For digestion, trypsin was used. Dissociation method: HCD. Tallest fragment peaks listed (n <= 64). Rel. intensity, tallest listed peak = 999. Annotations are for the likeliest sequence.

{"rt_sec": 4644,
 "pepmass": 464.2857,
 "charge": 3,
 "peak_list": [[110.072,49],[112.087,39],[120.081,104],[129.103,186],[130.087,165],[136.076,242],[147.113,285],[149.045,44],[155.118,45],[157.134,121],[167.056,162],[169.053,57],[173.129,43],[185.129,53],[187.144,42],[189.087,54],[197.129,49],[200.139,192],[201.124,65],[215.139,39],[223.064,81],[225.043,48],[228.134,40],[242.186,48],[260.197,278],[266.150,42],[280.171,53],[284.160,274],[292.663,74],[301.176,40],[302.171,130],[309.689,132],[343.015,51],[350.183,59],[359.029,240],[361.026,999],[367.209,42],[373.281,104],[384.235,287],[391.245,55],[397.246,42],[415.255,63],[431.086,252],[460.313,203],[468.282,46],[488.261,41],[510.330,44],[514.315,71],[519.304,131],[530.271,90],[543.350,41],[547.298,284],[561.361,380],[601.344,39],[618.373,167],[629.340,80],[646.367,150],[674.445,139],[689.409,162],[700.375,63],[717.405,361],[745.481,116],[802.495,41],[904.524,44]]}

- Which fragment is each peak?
  y1 at 147.11 | y2 at 260.20 | y3 at 373.28 | y3++ at 187.14 | y4 at 460.31 | y5 at 561.36 | y6 at 674.45 | y7 at 745.48 | b2 at 228.13 | b3 at 384.24 | b4 at 547.30 | b5 at 646.37 | b6 at 717.41 | y1-H2O at 129.10 | y1-NH3 at 130.09 | y2-H2O at 242.19 | y5-H2O at 543.35 | b3-NH3 at 367.21 | b4-NH3 at 530.27 | b5-NH3 at 629.34 | b6-NH3 at 700.38 | a2 at 200.14 | a4 at 519.30 | a5 at 618.37 | a6 at 689.41 | int(AL-CO) at 157.13 | int(SL-CO) at 173.13 | int(AL) at 185.13 | int(TS) at 189.09 | int(LT-H2O) at 197.13 | int(SL) at 201.12 | int(LT) at 215.14 | int(LTS-H2O) at 284.16 | int(LTS) at 302.17 | int(LTSL) at 415.26 | imm. R-NH3 at 112.09 | imm. Y at 136.08

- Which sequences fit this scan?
  NIRYVALTSLLK
Reliability: very high, 99%
Could also be: -

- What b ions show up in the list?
  b2, b3, b4, b5 and b6.

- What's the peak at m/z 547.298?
  mz=547.298; ion=b4; description=the first 4 residues (NIRY), charge 1+

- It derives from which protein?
  AP-1 complex subunit gamma-1 (Ap1g1, P22892), residues 323 to 334.